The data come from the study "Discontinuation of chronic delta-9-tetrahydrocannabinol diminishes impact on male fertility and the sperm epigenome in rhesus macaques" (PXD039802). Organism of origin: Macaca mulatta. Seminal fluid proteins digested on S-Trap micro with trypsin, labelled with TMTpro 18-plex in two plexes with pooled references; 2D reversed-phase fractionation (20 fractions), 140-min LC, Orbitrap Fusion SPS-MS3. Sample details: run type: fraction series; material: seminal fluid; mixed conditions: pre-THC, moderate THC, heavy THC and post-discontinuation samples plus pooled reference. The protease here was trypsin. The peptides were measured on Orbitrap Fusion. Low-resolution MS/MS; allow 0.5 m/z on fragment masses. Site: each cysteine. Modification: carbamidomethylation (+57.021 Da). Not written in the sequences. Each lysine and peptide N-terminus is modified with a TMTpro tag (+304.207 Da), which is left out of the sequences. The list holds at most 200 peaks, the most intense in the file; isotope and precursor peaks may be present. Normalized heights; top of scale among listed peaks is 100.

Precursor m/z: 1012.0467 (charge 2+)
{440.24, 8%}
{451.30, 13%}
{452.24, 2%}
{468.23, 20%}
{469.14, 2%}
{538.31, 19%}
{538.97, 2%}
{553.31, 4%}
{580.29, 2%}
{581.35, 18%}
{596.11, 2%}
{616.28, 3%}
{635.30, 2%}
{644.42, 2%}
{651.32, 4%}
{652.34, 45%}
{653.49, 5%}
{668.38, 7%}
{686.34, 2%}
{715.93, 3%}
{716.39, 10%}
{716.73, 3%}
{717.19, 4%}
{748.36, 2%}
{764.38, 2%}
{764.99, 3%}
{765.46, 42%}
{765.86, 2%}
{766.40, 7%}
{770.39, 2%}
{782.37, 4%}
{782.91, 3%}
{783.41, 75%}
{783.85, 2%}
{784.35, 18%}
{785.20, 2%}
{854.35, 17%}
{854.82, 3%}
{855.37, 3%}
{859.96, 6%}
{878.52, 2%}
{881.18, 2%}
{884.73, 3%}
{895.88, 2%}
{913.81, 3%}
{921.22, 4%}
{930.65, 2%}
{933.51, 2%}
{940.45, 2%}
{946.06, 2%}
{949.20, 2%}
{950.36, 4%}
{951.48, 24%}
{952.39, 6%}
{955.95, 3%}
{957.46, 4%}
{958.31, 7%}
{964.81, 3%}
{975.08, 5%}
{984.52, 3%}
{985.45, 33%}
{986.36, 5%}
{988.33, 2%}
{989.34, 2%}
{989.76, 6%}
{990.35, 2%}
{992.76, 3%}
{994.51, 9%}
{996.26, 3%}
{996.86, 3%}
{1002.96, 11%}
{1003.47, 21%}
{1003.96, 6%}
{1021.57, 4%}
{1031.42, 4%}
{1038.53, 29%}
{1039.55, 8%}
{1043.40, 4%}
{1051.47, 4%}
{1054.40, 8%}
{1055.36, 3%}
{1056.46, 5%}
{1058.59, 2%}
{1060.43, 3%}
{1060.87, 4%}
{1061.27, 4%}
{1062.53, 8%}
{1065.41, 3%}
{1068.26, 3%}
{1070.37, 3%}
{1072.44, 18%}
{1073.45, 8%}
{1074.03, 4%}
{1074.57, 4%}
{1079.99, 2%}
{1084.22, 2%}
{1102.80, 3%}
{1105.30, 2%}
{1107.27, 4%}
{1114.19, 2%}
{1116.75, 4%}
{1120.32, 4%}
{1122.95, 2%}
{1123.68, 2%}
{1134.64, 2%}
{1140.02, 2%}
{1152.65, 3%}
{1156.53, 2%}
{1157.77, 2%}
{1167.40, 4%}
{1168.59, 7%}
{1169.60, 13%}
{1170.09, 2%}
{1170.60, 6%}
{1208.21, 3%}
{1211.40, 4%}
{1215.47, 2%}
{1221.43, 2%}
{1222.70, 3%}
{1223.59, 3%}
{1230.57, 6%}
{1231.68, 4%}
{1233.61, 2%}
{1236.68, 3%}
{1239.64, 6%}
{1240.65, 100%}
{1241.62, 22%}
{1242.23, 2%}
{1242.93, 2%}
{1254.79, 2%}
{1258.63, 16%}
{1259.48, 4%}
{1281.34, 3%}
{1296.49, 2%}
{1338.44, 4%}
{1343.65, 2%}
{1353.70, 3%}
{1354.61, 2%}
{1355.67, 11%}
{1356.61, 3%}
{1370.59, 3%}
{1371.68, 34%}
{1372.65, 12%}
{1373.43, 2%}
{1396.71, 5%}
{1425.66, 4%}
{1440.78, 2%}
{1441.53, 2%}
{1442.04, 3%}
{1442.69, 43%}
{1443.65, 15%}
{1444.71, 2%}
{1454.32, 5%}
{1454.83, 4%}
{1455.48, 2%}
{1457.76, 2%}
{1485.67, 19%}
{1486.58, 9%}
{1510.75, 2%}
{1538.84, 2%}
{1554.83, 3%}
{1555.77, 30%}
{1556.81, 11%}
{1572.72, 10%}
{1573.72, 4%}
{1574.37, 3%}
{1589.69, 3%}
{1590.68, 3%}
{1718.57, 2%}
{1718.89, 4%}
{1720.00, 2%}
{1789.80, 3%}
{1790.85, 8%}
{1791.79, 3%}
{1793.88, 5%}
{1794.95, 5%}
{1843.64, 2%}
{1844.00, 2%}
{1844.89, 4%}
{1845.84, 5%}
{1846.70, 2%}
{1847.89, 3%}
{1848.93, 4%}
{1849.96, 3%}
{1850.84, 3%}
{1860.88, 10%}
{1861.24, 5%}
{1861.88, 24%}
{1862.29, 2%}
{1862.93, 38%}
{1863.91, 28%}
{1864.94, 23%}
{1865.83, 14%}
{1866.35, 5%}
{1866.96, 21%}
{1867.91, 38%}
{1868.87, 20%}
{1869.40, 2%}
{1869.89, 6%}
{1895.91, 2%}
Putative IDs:
1. YISDAMSWLNSK (prob. 99%)
Monoisotopic mass: 2022.0741 Da; Precursor mass error: +2.3 ppm; Explained intensity: 53%; Cleavages seen: 11 of 11; Order taken from the database: none
Assigned peaks:
y_8: 1240.65
b_4: 783.41
y_3: 652.34
y_10: 1442.69
y_4: 765.46
b_9: 1371.68
b_6: 985.45
y_11: 1555.77
y_6: 1038.53
y_5: 951.48
y_8 M+1: 1241.62
b_1: 468.23
y_2: 538.31
b_10: 1485.67
b_2: 581.35
b_7: 1072.44
b_5: 854.35
b_8: 1258.63
y_10 M+1: 1443.65
y_1: 451.30
y_7: 1169.60
b_9 M+1: 1372.65
p-18^2: 1002.96
y_11 M+1: 1556.81
y_9: 1355.67
b_11: 1572.72
b_10 M+1: 1486.58
y_6 M+1: 1039.55
b_7-18: 1054.40
a_1: 440.24
b_7 M+1: 1073.45
b_3: 668.38
y_5 M+1: 952.39
b_6 M+1: 986.36
y_3 M+1: 653.49
b_11 M+1: 1573.72
a_2: 553.31
b_8 M+1: 1259.48
y_6-17: 1021.57
y_10-17: 1425.66
y_9 M+1: 1356.61
b_7-18 M+1: 1055.36
b_9-18: 1353.70
y_8-17: 1223.59
y_8-18: 1222.70
b_9-18 M+1: 1354.61
y_3-17: 635.30
y_1 M+1: 452.24
b_1 M+1: 469.14